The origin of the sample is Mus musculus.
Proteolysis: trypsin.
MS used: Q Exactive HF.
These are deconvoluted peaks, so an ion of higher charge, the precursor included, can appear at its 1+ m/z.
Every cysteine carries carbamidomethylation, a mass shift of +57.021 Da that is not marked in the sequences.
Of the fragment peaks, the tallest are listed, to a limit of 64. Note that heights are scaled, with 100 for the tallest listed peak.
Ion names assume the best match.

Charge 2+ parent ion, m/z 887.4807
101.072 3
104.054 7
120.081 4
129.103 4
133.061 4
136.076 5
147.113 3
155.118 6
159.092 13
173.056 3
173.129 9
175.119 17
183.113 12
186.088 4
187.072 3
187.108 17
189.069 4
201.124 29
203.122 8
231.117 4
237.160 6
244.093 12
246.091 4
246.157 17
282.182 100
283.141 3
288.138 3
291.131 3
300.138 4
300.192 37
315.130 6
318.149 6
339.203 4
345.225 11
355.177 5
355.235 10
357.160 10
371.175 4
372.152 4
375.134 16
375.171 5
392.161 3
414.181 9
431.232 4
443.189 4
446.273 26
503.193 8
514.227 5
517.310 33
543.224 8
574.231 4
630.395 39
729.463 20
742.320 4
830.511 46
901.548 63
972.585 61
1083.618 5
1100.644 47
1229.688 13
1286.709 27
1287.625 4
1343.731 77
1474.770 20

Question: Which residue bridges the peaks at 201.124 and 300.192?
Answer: The gap comes to 99.068. The residue that fits is valine (V), residue mass 99.068.

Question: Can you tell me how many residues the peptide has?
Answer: Residue count: 18.

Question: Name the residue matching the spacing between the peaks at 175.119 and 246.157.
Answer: Spacing 71.038 -> alanine (A), residue mass 71.037.

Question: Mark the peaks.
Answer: 175.12 is y1, 246.16 is y2, 345.23 is y3, 446.27 is y4, 517.31 is y5, 630.40 is y6, 729.46 is y7, 830.51 is y8, 901.55 is y9, 972.59 is y10, 1100.64 is y11, 1229.69 is y12, 1286.71 is y13, 1343.73 is y14, 1474.77 is y15, 201.12 is b2, 300.19 is b3, 431.23 is b4, 1083.62 is y11-NH3, 183.11 is b2-H2O, 282.18 is b3-H2O, 173.13 is a2, 187.07 is internal GE, 187.11 is internal SV, 189.07 is internal MG, 203.12 is internal VM-CO, 231.12 is internal VM, 244.09 is internal GGE, 246.09 is internal MGG, 288.14 is internal VMG, 300.14 is internal SVM-H2O, 315.13 is internal GEQ, 318.15 is internal SVM, 372.15 is internal GGEQ, 375.13 is internal MGGE, 375.17 is internal SVMG, 101.07 is imm(Q), 104.05 is imm(M)

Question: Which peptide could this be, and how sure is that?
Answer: ISVMGGEQAATVLATVAR (confidence 0.99)

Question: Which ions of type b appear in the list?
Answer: b2, b3 and b4.

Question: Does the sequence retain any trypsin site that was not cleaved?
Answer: None were missed.

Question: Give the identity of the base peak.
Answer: The peak at m/z 282.182 is the ion b3-H2O, which here means the first 3 residues (ISV), charge 1+ after loss of water.

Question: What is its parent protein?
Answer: Methylcrotonoyl-CoA carboxylase beta chain, mitochondrial (Mccc2, Q3ULD5), residues 470 to 487.